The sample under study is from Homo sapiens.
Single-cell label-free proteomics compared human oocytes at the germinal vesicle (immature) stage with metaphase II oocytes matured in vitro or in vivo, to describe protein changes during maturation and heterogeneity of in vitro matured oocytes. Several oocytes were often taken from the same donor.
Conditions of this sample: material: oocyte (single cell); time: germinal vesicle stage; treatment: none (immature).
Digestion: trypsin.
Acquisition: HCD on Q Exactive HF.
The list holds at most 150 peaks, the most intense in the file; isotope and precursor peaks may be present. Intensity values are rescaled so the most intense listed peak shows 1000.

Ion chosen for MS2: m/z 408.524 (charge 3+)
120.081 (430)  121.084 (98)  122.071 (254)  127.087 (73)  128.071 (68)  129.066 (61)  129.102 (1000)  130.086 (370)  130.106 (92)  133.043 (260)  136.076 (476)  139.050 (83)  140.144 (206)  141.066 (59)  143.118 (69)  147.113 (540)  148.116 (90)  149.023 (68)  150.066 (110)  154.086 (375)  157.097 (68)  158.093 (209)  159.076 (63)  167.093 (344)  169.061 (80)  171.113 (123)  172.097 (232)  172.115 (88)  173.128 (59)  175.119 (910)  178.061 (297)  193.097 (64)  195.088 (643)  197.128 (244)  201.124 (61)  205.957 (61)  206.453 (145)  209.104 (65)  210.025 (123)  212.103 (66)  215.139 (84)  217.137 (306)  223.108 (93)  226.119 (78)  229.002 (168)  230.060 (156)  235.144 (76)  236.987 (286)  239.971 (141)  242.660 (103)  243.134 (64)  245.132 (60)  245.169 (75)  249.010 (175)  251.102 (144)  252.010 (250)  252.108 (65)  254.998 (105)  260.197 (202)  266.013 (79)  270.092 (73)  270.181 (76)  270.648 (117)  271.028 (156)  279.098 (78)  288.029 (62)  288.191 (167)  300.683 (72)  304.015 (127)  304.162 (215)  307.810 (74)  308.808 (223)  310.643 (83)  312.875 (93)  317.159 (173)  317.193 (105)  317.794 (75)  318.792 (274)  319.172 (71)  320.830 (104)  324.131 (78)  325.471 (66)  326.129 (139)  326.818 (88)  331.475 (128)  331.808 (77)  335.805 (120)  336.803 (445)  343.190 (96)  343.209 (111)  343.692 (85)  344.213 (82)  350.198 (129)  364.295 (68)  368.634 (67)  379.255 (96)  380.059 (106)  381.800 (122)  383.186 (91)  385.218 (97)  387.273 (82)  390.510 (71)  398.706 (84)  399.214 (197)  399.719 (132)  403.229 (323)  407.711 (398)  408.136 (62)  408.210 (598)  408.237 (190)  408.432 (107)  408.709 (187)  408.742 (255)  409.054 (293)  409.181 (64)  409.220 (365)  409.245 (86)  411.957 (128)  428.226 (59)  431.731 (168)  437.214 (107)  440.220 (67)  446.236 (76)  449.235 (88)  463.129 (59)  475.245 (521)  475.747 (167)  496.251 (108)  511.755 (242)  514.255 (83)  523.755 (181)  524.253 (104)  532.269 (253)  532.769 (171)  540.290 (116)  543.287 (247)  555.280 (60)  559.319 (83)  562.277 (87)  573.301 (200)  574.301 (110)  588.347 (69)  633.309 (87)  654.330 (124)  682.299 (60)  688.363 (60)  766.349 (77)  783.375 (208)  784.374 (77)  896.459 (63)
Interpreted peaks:
a1 133.04
imm. Y 136.08
y1-17 158.09
y1 175.12
y3 317.19
y6(2+) 350.20
y4-18 428.23
y7(2+) 431.73
y4 446.24
y8(2+) 475.25
y8(2+) isotope 475.75
y9-17(2+) 523.76
y9-17(2+) isotope 524.25
y9(2+) 532.27
y9(2+) isotope 532.77
y5 543.29
Candidate: C[Carbamidomethyl]NSYRPEAAR [99%]
PTMs: carbamidomethylation on C1
Intensity explained: 17%
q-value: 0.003
Protein's organism: Homo sapiens
Order taken from the database: none
Probable co-eluting peptide: HADIVTTTTHK (3+), giving y1 147.11, b2 209.10, b3 324.13, y3 385.22, b4 437.21, y6 688.36